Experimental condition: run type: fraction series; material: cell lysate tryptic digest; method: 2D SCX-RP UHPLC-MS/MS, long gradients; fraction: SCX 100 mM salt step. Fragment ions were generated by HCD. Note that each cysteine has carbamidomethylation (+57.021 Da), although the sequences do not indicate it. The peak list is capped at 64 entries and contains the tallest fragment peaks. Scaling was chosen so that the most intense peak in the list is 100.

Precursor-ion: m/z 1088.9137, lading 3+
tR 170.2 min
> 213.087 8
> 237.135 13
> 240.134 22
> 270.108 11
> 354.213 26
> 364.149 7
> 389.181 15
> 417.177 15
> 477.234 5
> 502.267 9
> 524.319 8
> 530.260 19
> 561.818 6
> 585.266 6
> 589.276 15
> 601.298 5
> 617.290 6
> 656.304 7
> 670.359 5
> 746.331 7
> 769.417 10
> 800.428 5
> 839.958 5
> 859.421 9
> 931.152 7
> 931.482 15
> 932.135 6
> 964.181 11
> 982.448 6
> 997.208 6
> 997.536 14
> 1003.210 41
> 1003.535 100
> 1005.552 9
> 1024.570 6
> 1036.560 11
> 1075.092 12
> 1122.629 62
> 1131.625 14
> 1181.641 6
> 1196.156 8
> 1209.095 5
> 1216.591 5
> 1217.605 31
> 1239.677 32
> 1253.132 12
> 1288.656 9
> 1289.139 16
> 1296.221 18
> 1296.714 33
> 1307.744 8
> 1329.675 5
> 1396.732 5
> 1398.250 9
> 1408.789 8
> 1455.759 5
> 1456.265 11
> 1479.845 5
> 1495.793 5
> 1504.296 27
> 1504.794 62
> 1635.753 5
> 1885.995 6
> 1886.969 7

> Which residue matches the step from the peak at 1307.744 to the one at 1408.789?
The interval measures 101.045 and matches threonine (T), residue mass 101.048.

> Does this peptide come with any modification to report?
No reportable modification.

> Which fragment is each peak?
1122.629: y10, 1504.794: y28 2+ iso1, 1296.714: y24 2+ iso1, 1239.677: y23 2+, 1217.605: b12, 1504.296: y28 2+, 354.213: y3, 240.134: b3-H2O, 530.260: int PDGFL, 1296.221: y24 2+, 389.181: int PQY, 417.177: int PDGF, 1131.625: y21 2+, 1075.092: y20 2+, 270.108: int PDG, 1456.265: b28 2+, 502.267: int PQYI, 1398.250: y26 2+, 1307.744: y12, 524.319: y5, 1196.156: y22 2+, 1408.789: y13, 656.304: b7-H2O, 561.818: y10 2+, 617.290: int PDGFLS, 1024.570: y19 2+, 1495.793: y28-NH3 2+, 477.234: int FLSE, 1479.845: y14, 670.359: int PPQYIA, 839.958: y16 2+, 1455.759: y27 2+

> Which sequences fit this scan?
ASVPDGFLSELTQQLAQATGKPPQYIAVHVV - 99%

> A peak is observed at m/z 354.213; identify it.
mz=354.213; ion=y3; description=the last 3 residues (HVV), charge 1+

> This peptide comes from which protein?
Macrophage migration inhibitory factor (MIF, P14174), residues 13 to 43.

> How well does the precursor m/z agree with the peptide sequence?
Expected m/z 1088.9136; deviation +0.1 ppm.

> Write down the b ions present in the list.
b12 and b28.